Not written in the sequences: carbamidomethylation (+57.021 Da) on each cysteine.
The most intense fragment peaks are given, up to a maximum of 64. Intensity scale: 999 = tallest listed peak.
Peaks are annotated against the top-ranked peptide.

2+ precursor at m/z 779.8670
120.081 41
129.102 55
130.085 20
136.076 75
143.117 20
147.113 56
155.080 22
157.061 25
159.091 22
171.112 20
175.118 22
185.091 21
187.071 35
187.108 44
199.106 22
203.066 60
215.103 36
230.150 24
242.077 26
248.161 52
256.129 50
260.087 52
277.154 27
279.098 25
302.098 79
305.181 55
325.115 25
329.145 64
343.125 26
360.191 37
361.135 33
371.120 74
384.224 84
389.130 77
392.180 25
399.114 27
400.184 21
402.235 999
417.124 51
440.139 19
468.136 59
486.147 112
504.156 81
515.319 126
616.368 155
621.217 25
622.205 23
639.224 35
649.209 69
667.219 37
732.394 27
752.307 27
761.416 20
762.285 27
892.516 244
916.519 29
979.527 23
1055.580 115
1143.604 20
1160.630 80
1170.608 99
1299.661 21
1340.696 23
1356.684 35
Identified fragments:
- y(4), 402.235
- y(8), 892.516
- y(6), 616.368
- y(5), 515.319
- y(9), 1055.580
- b(5)-18, 486.147
- y(10), 1170.608
- y(4)-18, 384.224
- b(5), 504.156
- int(N(deam)GE), 302.098
- b(4), 389.130
- imm. Y, 136.076
- b(4)-18, 371.120
- b(6)-18, 649.209
- b(2), 203.066
- y(1), 147.113
- y(3), 305.181
- y(1)-18, 129.102
- y(2), 248.161
- b(3), 260.087
- int(N(deam)GED), 417.124
- int(PGT), 256.129
- b(6), 667.219
- int(GE), 187.071
- a(6), 639.224
- y(12), 1356.684
- a(4), 361.135
- int(YL), 277.154
- b(7)-18, 762.285
- b(3)-18, 242.077
- int(DY), 279.098
- int(DYL), 392.180
- y(2)-18, 230.150
- int(PG), 155.080
- y(11), 1299.661
- y(7)-18, 761.416
- y(1)-17, 130.085
Rank 1: SN(deam)GEDYLYTLPGTK, probability 0.98
Chemical formula: C69H103N15O26
Calculated mass: 1557.7199 Da
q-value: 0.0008
Residues whose order the peaks leave open: S1-N2, L7-Y8

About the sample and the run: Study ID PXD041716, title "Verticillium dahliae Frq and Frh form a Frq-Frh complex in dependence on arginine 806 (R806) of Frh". Sample from Verticillium dahliae JR2. Experimental condition: strain: JR2; material: mycelium; medium: simulated xylem medium; time: 2 days; extract: GFP pull-down eluate. The digest was prepared with trypsin. Analysis was carried out on Q Exactive HF. Fragment m/z values are singly charged equivalents where a charge could be assigned, and as recorded otherwise.